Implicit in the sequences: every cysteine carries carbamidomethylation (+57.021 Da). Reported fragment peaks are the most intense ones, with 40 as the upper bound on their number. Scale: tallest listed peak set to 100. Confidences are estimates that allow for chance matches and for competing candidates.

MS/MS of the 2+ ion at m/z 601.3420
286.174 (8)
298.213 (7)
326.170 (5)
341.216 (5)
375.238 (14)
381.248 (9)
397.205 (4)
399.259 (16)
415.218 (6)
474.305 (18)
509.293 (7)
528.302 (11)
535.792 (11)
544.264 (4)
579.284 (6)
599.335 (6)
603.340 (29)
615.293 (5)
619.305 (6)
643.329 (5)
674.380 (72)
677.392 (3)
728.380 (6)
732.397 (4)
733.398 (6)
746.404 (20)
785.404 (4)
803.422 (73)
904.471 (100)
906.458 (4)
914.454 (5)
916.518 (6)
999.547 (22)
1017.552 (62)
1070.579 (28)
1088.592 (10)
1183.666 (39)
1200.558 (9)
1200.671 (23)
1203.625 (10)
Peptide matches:
1. IALTEAEVSLR, firm
PTMs: none
Calculated mass: 1200.6714 Da
Matched intensity: 74%
Cleavages seen: 8 of 10
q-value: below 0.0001
Source protein: HlyD family efflux transporter periplasmic adaptor subunit (Amuc_0694, B2UPZ6)
Protein's organism: Akkermansia muciniphila
Order not shown by the fragments: S9-R11
Fragment assignments:
286.174 (8) = ALT internal
298.213 (7) = b_3
326.170 (5) = none
341.216 (5) = none
375.238 (14) = y_3
381.248 (9) = b_4-H2O
397.205 (4) = none
399.259 (16) = b_4
415.218 (6) = ALTE internal
474.305 (18) = y_4
509.293 (7) = none
528.302 (11) = b_5
535.792 (11) = y_10-H2O²⁺
544.264 (4) = none
579.284 (6) = none
599.335 (6) = b_6
603.340 (29) = y_5
615.293 (5) = none
619.305 (6) = none
643.329 (5) = none
674.380 (72) = y_6
677.392 (3) = none
728.380 (6) = b_7
732.397 (4) = none
733.398 (6) = none
746.404 (20) = none
785.404 (4) = y_7-H2O
803.422 (73) = y_7
904.471 (100) = y_8
906.458 (4) = none
914.454 (5) = none
916.518 (6) = none
999.547 (22) = y_9-H2O
1017.552 (62) = y_9
1070.579 (28) = y_10-H2O
1088.592 (10) = y_10
1183.666 (39) = none
1200.558 (9) = none
1200.671 (23) = none
1203.625 (10) = none

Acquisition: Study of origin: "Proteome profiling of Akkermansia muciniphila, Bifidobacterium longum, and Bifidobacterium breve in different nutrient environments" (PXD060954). Derived from Akkermansia muciniphila ATCC BAA-835. Enzymatic digestion was performed using trypsin. Instrument | timsTOF Pro.